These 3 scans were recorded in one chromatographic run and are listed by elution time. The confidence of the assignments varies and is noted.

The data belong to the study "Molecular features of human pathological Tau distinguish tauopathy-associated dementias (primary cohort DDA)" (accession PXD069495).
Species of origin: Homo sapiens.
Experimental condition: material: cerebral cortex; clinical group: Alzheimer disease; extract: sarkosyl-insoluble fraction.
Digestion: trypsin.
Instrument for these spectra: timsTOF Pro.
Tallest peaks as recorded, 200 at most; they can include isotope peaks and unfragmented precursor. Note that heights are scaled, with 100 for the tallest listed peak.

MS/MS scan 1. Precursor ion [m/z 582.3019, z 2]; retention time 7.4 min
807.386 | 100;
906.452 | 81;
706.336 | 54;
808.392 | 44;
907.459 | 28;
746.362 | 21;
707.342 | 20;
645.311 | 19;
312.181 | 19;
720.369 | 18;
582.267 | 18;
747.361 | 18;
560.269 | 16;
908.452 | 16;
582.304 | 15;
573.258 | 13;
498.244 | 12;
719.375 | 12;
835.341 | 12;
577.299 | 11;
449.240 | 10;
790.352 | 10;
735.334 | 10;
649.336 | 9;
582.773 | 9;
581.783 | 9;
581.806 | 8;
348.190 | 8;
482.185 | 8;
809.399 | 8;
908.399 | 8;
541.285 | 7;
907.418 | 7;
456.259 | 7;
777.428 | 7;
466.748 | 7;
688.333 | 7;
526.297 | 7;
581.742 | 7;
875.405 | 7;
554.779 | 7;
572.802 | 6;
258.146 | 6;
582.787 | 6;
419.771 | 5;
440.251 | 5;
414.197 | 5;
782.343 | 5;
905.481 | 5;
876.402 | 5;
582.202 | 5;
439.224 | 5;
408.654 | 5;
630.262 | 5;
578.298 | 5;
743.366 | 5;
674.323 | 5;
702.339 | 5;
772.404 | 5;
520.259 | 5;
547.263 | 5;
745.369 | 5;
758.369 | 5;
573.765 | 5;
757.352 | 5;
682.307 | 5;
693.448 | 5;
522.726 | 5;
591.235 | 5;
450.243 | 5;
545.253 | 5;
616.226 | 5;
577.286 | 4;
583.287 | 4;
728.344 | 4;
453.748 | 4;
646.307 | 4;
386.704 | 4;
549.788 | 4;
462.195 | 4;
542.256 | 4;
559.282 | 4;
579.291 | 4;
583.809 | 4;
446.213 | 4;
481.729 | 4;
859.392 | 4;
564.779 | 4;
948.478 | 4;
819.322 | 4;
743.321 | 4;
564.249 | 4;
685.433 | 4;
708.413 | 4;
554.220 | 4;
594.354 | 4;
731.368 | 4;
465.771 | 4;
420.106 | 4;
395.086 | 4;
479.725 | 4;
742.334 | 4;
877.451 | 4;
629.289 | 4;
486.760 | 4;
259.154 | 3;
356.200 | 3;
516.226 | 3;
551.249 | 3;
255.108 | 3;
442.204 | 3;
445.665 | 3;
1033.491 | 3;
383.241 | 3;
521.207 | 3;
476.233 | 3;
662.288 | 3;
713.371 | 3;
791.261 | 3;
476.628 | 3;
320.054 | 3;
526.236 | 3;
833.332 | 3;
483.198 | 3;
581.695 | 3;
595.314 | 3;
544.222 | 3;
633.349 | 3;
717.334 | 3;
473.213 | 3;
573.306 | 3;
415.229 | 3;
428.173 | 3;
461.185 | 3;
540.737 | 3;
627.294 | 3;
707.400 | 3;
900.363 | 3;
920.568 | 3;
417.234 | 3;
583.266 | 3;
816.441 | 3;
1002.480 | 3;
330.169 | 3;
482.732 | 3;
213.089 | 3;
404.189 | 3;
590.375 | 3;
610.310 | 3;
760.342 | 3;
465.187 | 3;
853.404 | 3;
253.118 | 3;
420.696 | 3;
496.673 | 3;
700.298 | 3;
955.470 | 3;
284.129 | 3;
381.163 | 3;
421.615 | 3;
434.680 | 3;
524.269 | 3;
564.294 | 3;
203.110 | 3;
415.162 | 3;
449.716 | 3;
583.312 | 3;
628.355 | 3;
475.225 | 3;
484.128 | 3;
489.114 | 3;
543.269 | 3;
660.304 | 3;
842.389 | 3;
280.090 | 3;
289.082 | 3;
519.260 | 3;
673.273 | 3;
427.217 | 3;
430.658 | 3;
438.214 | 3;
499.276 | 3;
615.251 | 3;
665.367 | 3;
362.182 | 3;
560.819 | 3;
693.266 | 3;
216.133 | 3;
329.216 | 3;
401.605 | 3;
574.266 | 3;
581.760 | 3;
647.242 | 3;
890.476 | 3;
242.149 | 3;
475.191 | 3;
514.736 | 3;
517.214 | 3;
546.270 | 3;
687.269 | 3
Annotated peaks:
m/z 348.19: y3
m/z 449.24: y4
m/z 577.30: y5
m/z 706.34: y6
m/z 807.39: y7
m/z 906.45: y8
m/z 258.15: b3
m/z 216.13: y2-H2O
m/z 559.28: y5-H2O
m/z 560.27: y5-NH3
m/z 688.33: y6-H2O
m/z 790.35: y7-NH3
m/z 440.25: b5-H2O
m/z 582.30: p++
m/z 330.17: internal-VTE
m/z 450.24: y4 M+1
m/z 578.30: y5 M+1
m/z 707.34: y6 M+1
m/z 808.39: y7 M+1
m/z 809.40: y7 M+2
m/z 907.46: y8 M+1
Sequence: SGIVTEQTNSK
ID confidence: near certain
Elemental formula: C47H82N14O20
Share of listed intensity explained: 34%
Bond coverage: 6 of 10
From protein: DmX-like protein 2 (DMXL2, Q8TDJ6)
Termini: one end was not made by the enzyme
Order not shown by the fragments: S1-I3, N9-K11

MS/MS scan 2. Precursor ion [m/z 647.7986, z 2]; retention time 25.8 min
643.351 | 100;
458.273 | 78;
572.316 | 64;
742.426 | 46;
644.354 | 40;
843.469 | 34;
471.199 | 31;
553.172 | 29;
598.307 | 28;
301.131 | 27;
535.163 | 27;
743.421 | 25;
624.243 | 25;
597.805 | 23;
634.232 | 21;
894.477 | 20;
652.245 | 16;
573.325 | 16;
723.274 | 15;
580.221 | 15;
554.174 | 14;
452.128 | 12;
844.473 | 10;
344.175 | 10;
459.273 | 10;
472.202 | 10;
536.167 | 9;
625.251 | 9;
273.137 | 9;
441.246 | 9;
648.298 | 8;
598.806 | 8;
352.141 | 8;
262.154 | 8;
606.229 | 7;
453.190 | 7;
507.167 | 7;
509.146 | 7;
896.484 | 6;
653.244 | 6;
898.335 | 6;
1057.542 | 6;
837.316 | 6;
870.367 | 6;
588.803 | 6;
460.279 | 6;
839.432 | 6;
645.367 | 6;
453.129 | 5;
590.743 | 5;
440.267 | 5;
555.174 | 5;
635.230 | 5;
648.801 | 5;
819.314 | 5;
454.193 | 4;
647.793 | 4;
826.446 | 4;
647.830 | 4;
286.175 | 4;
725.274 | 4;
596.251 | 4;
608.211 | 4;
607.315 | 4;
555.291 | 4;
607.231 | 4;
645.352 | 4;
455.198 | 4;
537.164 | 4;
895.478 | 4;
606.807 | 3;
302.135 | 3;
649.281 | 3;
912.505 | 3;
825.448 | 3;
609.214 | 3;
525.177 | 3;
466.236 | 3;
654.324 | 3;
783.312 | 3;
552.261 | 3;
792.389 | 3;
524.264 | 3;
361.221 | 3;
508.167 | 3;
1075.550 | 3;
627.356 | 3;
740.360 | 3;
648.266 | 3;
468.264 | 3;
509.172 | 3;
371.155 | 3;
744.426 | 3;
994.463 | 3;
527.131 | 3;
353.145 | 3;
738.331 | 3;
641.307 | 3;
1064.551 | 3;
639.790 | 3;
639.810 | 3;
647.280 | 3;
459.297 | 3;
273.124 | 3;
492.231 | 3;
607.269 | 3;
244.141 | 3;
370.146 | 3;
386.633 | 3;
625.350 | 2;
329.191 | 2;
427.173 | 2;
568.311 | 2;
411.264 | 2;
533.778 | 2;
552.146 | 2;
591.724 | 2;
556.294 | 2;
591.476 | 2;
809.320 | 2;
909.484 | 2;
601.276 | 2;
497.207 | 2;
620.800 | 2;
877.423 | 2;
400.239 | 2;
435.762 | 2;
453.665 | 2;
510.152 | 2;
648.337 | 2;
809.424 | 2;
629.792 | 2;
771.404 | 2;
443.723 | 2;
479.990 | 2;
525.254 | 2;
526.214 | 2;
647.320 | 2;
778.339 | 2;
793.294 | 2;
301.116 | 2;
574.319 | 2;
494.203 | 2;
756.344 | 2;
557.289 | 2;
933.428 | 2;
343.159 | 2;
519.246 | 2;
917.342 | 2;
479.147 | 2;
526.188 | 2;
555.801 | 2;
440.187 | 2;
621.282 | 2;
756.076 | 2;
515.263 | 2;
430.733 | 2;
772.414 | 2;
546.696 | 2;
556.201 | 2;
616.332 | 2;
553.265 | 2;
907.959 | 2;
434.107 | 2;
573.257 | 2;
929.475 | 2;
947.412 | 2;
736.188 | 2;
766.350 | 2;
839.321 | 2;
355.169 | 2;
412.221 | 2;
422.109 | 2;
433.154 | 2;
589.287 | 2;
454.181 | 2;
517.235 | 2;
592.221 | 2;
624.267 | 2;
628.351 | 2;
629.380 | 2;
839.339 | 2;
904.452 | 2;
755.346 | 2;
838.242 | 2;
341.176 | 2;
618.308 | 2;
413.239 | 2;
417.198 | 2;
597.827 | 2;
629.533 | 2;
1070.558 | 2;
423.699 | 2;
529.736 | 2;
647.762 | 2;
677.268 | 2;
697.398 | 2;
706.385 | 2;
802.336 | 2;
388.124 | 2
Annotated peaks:
m/z 262.15: y2
m/z 361.22: y3
m/z 458.27: y4
m/z 572.32: y5
m/z 643.35: y6
m/z 742.43: y7
m/z 843.47: y8
m/z 994.46: y9
m/z 301.13: b2
m/z 452.13: b3
m/z 553.17: b4
m/z 652.25: b5
m/z 723.27: b6
m/z 837.32: b7
m/z 517.24: b9++
m/z 244.14: y2-H2O
m/z 440.27: y4-H2O
m/z 441.25: y4-NH3
m/z 555.29: y5-NH3
m/z 625.35: y6-H2O
m/z 825.45: y8-H2O
m/z 826.45: y8-NH3
m/z 413.24: y8-H2O++
m/z 434.11: b3-H2O
m/z 535.16: b4-H2O
m/z 634.23: b5-H2O
m/z 819.31: b7-H2O
m/z 917.34: b8-NH3
m/z 273.14: a2
m/z 525.18: a4
m/z 624.24: a5
m/z 647.79: p++
m/z 302.14: b2 M+1
m/z 453.13: b3 M+1
m/z 459.27: y4 M+1
m/z 460.28: y4 M+2
m/z 536.17: b4-H2O M+1
m/z 554.17: b4 M+1
m/z 555.17: b4 M+2
m/z 556.29: y5-NH3 M+1
m/z 573.33: y5 M+1
m/z 625.25: a5 M+1
m/z 635.23: b5-H2O M+1
m/z 644.35: y6 M+1
m/z 645.35: y6 M+2
m/z 653.24: b5 M+1
m/z 844.47: y8 M+1
Sequence: HYC(+47.98)TVANPVSR
ID confidence: very likely
Elemental formula: C53H83N17O19S
Share of listed intensity explained: 56%
Bond coverage: 8 of 10
From protein: Major vault protein (MVP, Q14764)
Order not shown by the fragments: H1-Y2, S10-R11

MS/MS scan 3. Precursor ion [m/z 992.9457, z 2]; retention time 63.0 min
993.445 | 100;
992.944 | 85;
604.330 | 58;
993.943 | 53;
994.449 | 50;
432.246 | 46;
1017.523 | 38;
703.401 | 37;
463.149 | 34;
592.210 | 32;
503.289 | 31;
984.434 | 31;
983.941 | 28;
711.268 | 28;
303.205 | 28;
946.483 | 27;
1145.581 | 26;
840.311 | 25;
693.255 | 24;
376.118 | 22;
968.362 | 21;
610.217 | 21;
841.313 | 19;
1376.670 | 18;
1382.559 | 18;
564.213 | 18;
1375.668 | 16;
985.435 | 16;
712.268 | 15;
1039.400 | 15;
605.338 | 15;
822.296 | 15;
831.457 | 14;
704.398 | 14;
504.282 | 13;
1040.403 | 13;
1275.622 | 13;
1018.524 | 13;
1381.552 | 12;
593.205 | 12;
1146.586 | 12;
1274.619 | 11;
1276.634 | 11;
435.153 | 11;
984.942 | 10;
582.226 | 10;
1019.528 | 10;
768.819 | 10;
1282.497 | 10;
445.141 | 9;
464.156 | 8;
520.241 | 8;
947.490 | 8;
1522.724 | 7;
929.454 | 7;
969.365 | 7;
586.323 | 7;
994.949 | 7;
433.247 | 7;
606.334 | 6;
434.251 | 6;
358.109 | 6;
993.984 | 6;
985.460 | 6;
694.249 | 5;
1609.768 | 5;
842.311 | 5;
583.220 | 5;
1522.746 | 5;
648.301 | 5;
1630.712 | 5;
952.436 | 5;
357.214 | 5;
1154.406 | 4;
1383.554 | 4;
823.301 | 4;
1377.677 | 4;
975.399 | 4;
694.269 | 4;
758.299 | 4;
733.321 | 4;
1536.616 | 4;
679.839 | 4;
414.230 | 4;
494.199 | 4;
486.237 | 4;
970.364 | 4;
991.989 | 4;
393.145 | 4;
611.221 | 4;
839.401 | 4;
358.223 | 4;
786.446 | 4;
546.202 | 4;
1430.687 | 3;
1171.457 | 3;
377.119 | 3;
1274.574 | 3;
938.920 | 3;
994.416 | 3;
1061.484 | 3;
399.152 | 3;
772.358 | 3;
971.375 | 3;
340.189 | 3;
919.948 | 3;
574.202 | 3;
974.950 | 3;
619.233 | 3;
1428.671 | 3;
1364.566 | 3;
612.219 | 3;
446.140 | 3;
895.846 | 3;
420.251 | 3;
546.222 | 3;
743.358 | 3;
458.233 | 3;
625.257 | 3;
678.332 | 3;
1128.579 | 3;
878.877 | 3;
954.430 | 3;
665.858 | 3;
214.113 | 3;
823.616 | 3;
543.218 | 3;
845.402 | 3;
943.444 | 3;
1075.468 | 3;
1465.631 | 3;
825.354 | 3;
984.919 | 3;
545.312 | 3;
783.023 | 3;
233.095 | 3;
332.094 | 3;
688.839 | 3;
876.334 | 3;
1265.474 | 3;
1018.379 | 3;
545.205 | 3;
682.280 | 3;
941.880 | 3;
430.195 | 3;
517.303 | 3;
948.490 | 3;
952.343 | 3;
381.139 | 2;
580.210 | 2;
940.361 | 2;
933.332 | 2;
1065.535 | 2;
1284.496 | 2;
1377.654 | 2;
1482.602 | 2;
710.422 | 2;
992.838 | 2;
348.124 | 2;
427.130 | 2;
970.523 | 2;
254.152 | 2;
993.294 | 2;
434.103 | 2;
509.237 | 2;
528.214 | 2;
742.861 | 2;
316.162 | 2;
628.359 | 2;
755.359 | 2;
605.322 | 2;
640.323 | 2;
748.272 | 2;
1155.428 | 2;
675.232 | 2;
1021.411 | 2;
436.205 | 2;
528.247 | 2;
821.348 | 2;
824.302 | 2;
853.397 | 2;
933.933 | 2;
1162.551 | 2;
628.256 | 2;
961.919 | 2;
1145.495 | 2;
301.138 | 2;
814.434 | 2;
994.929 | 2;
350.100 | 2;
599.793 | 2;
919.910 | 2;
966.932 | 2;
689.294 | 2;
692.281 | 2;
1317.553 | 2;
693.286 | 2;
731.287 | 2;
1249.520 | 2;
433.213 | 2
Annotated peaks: no ion series assigned
Sequence: none found